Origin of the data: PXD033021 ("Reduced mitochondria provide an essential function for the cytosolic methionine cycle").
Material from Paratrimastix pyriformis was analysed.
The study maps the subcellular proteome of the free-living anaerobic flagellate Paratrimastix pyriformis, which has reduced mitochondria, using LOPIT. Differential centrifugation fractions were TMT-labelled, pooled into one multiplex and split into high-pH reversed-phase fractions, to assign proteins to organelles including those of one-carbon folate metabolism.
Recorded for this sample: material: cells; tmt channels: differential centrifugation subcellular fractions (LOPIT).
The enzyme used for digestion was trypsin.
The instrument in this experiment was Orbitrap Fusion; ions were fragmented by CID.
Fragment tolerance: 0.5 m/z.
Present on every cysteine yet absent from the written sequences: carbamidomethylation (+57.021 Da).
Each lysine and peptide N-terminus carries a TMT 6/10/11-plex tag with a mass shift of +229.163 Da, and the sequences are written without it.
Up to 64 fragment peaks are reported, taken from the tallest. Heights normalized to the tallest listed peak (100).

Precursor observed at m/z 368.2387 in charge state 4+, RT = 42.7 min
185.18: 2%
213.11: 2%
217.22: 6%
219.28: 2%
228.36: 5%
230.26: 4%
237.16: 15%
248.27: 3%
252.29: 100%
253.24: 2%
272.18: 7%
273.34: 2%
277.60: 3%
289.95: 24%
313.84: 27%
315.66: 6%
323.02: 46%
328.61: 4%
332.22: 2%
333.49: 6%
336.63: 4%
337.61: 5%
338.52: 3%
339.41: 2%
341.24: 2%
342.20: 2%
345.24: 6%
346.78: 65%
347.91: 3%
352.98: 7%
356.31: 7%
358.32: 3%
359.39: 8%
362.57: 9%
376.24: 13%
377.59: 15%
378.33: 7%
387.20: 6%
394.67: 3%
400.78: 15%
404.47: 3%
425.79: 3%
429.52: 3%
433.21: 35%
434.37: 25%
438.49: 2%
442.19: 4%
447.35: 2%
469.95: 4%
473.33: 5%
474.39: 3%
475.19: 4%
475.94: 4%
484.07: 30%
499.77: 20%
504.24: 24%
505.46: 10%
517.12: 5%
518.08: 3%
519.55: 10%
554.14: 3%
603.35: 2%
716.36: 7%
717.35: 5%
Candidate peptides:
1. RRPDIVAGK - near certain, 99%
Modifications: only the fixed ones | Intensity explained: 57% | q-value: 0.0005 | Organism: Paratrimastix pyriformis | Stretches of unproven order: R2-D4
Peak annotations: 252.29: b4+++, 289.95: b5+++, 323.02: b6+++, 346.78: b7+++, 362.57: y8+++, 376.24: y1, 377.59: b4++, 433.21: y2, 484.07: b6++, 504.24: y3, 519.55: b7++, 603.35: y4, 716.36: y5